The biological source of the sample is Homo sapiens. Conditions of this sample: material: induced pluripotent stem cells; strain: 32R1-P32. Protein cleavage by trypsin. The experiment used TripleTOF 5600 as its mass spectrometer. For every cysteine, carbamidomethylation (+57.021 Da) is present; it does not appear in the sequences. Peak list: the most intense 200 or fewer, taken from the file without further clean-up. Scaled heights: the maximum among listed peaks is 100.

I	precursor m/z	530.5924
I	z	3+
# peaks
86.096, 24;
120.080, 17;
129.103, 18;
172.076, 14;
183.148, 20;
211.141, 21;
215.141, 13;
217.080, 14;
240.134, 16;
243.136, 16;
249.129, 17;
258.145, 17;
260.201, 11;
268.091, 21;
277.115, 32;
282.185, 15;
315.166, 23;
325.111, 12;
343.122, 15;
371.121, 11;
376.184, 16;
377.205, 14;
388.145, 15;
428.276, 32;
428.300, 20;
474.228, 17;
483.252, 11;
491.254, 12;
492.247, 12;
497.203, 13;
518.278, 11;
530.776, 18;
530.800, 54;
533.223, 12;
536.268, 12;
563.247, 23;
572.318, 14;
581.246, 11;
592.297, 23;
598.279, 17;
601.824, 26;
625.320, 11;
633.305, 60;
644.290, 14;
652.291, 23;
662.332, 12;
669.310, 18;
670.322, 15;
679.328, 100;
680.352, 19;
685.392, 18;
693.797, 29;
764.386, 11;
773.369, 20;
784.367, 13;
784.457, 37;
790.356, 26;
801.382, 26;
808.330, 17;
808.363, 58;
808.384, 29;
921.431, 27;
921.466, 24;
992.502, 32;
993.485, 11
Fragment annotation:
ion	m/z
y3 +TEK	377.205
y4 +N	491.254
y5 +T	592.297
y6 +S	679.328
y7 +E	808.363
y8 +L	921.466
y9 +A	992.502
y11^2+ +PL	601.824
b2 +GN	172.076
b4 +DT	388.145
b6 +PL	598.279
b7 +A	669.310
y1-H2O	129.103
y2-H2O	258.145
y4-NH3	474.228
y7-H2O	790.356
b4-NH3	371.121
b6-NH3	581.246
b7-NH3	652.291
b8-H2O	764.386
internal-PLA	282.185
Imm-L/I	86.096
Best match: GNDTPLALESTNTEK [very high]
Elemental formula: C65H108N18O28 | Matched intensity: 38% | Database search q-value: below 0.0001 | Source protein: E3 ubiquitin-protein ligase HUWE1 (HUWE1, Q7Z6Z7) | Position in protein: 1719-1733 | Precursor neutral mass: 1588.755 Da